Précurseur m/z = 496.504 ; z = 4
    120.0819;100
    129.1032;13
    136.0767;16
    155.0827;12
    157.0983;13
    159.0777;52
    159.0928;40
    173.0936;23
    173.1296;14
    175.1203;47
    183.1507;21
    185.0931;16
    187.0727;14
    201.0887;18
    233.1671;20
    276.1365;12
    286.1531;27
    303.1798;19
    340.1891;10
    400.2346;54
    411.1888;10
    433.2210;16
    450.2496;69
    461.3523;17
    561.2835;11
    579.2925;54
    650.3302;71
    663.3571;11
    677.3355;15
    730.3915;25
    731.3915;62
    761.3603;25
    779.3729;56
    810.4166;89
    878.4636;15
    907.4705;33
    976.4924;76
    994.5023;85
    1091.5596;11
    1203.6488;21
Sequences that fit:
#1 KRDPPSEPSPLEAEFQR - 99%
Elemental formula: C86H135N25O29 | Calculated mass: 1981.9858 Da | Backbone bonds with an ion: 11 of 16 | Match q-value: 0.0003 | Order not fixed by the main ion series: K1-D3, P4-E7
Explained peaks: imm(F) at 120.0819; b7+ at 810.4166; b9+ at 994.5023; b9-H2O+ at 976.4924; y5+ at 650.3302; y3+ at 450.2496; y6+ at 779.3729; b3+ at 400.2346; y4+ at 579.2925; y1+ at 175.1203; b8+ at 907.4705; y2-NH3+ at 286.1531; y6-H2O+ at 761.3603; int EA-CO at 173.0936; y2+ at 303.1798; int EA at 201.0887; int PS at 185.0931; y3-NH3+ at 433.2210; int PS-CO at 157.0983; int FQ at 276.1365; b6-H2O+ at 663.3571; b10+ at 1091.5596; y4-H2O+ at 561.2835; int PLE at 340.1891; int PPSE at 411.1888

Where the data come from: The sample is from Homo sapiens. Recorded for this sample: strain: Jurkat clone E6-1; material: cells; medium: RPMI-1640 with 10% FBS. Digestion was done with trypsin. The instrument was Q Exactive. The peak lists were processed by MaxQuant, which moves fragments of known charge to their 1+ m/z.